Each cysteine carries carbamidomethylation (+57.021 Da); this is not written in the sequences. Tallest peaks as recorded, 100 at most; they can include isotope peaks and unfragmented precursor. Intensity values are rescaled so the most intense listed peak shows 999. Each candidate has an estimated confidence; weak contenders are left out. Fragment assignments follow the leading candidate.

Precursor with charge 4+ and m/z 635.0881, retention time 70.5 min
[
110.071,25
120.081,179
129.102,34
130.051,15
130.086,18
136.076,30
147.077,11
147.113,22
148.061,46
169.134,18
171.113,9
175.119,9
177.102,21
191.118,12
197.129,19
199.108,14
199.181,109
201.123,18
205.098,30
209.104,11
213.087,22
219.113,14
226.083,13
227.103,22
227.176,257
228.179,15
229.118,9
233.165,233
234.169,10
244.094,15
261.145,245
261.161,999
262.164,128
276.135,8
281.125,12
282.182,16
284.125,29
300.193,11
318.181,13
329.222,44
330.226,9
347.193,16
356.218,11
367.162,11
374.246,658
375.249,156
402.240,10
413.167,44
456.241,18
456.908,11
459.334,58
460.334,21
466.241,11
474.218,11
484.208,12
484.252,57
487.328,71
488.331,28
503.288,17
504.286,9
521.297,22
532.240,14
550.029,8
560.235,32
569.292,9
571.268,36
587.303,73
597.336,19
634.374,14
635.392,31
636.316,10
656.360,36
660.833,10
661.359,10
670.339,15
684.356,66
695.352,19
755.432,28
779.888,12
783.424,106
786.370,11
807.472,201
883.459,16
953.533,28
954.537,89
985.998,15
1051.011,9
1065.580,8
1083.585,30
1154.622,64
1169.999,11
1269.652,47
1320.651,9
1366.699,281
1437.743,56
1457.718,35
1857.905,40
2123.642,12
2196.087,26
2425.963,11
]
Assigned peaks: 147.113 y1, 347.193 y3, 484.252 y4, 597.336 y5, 807.472 y7, 954.537 y8, 1083.585 y9, 1154.622 y10, 1269.652 y11, 1366.699 y12, 456.241 y12^3+, 1437.743 y13, 474.218 b4, 587.303 b5, 684.356 b6, 783.424 b7, 953.533 b9, 129.102 y1-H2O, 130.086 y1-NH3, 466.241 y4-H2O, 1065.580 y9-H2O, 569.292 b5-H2O, 656.360 a6, 755.432 a7, 276.135 int(GFA), 284.125 int(APD), 318.181 int(LGF), 413.167 int(PDAE), 560.235 int(PDAEF), 110.071 H immonium, 120.081 F immonium
Call: TKEDIPVLGFAPDAEFPLIHAEK
Confidence: confident, 99%
PTMs: none
Formula: C118H181N27O35
Monoisotopic mass: 2536.3213 Da
Error: +0.8 ppm
Matched intensity: 30%
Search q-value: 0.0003
Neutral mass: 2536.323 Da
Order taken from the database: T1-D4, L8-G9, P17-L18, A21-E22
Probable co-eluting peptide: ENTPEIDALTHGVIHQFEEYAK/4 at m/z 636.06, with 244.094 b2, 786.370 y6, 1320.651 y11, 1457.718 y12, 1857.905 y16

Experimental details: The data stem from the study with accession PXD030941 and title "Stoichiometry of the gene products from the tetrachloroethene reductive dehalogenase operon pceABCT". Protease for the digest: trypsin. Data were collected on Orbitrap Exploris 480.